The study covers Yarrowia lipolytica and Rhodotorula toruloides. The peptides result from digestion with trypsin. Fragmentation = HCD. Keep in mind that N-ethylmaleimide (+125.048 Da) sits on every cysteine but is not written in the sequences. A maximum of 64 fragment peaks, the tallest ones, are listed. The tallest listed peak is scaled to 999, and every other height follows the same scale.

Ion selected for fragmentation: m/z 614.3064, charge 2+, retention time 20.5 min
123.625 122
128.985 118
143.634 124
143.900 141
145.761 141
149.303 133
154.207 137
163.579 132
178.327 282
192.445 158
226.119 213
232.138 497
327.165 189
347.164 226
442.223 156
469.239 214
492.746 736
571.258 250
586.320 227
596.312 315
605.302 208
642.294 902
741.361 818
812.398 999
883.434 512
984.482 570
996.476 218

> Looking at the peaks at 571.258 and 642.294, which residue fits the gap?
The step is 71.036; alanine (A) has residue mass 71.037 and matches it.

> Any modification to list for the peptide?
Negative.

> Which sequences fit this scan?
{"GSVTAAVASHDGR": "secure"}

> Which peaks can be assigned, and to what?
226.119 = b_3-H2O, 232.138 = y_2, 327.165 = b_4-H2O, 347.164 = y_3, 442.223 = y_9++, 469.239 = b_6-H2O, 492.746 = y_10++, 571.258 = y_5, 586.320 = b_7, 605.302 = parent-H2O++, 642.294 = y_6, 741.361 = y_7, 812.398 = y_8, 883.434 = y_9, 984.482 = y_10, 996.476 = b_11

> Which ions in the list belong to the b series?
b7 and b11.